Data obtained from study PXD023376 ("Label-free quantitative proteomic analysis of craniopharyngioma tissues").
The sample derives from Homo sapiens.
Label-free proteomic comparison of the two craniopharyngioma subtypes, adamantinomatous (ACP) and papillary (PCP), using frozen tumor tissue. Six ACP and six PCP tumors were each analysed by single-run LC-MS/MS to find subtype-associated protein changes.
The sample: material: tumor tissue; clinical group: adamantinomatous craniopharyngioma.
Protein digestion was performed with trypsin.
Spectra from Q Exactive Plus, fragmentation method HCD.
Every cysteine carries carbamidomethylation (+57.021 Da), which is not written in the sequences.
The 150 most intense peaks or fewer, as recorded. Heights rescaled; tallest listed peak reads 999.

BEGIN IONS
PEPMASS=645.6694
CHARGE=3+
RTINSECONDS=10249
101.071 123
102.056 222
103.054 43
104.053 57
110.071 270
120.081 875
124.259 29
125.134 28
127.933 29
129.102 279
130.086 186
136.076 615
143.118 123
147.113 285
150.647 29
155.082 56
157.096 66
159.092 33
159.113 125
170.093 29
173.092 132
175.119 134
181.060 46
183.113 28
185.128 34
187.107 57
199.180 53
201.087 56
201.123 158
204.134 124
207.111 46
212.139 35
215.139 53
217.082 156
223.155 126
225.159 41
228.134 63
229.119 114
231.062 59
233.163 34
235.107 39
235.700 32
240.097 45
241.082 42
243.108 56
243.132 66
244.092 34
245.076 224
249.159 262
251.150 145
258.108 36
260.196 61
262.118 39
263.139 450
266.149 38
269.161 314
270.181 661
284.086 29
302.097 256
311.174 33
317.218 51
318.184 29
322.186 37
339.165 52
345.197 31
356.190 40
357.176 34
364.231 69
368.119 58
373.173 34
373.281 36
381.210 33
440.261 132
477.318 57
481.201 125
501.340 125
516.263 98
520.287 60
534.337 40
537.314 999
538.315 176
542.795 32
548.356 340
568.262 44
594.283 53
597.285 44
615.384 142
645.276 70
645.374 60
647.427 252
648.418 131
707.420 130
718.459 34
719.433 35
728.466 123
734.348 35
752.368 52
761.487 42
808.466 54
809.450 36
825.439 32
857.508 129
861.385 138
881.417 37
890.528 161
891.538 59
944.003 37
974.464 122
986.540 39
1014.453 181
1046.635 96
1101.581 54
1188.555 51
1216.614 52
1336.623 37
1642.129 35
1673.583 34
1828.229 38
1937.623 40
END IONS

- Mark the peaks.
  110.071 immonium H, 120.081 immonium F, 175.119 y1, 231.062 b2, 266.149 int PPA, 269.161 y5 2+, 364.231 int HLL, 368.119 b3, 440.261 y4, 481.201 b4, 520.287 y5-NH3, 537.314 y5, 538.315 y5 isotope, 594.283 b5, 707.420 y7, 734.348 b7-H2O, 808.466 y8, 881.417 b8-H2O, 1014.453 b9

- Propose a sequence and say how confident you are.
  DN[Deamidated]HLLGTFDLTGIPPAPR
Probability: 0.98

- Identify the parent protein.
  Endoplasmic reticulum chaperone BiP (HSPA5, P11021), residues 475 to 492.

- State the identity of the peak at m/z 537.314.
  Identity of m/z 537.314: y5 - the last 5 residues (PPAPR), charge 1+.

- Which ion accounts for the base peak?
  The peak at m/z 537.314 is the ion y5, which here means the last 5 residues (PPAPR), charge 1+.